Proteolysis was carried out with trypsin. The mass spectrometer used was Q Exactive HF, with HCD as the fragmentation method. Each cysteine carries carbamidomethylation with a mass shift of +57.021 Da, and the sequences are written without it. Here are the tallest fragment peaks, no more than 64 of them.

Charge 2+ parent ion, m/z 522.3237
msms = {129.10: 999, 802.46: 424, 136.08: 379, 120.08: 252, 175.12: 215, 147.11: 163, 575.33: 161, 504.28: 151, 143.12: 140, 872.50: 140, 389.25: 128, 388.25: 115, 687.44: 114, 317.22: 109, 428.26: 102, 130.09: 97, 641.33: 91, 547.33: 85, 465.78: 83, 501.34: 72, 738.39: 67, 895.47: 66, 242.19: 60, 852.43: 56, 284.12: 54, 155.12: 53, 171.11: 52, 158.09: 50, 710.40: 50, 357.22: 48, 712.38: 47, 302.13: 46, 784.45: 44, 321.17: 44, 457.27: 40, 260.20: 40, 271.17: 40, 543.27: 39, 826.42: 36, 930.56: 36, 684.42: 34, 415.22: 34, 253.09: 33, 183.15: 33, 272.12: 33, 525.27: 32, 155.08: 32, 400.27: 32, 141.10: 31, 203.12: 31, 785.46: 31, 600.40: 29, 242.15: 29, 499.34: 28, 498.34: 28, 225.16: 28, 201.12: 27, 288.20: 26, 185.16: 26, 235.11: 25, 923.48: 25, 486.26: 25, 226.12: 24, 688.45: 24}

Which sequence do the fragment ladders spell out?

The precursor's neutral mass is 1042.633 Da, given m/z 522.3237 and charge 2+.

For the y series, read from the C-terminus and start from water plus a proton (19.018):
y1 147.11: +128.09 = K
y2 260.20: +113.09 = L/I
y3 317.22: +57.02 = G
y4 388.25: +71.03 = A
y5 501.34: +113.09 = L/I
y6 600.40: +99.06 = V
y7 687.44: +87.04 = S
y8 802.46: +115.02 = D
y9 930.56: +128.10 = K
End of the y ladder to MH+: 113.08 = L/I

The b ions, taken from the N-terminus, build up from a proton (1.007):
b2 242.19: +241.18 = possibly K + L/I
b3 357.22: +115.03 = D
b? 784.45: +427.23 = a gap of unknown composition
MH+ less water exceeds the last b ion by 241.18, corresponding to possibly K + L/I

The peptide matched here is LKDSVLAGLK; its mass is calculated as 1042.639 Da. The ladders do not distinguish L from I.

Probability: 99%
Ions assigned:
ion	m/z
y1-18	129.10
y8	802.46
y1	147.11
y4	388.25
y7	687.44
y3	317.22
y1-17	130.09
y9^2	465.78
y5	501.34
b2	242.19
internal DSV-18	284.12
b3	357.22
internal DSV	302.13
b8	784.45
y9-17^2	457.27
y2	260.20
y9	930.56
internal DSVL	415.22
y6	600.40
internal LAG	242.15
b2-17	225.16
Probably mixed in: RLSAFYNAHDLTR (3+, m/z 521.94): y1 175.12, y3 389.25, b4 428.26, y4 504.28, b5 575.33, y5 641.33, y6 712.38, b6 738.39, b7 852.43, b8 923.48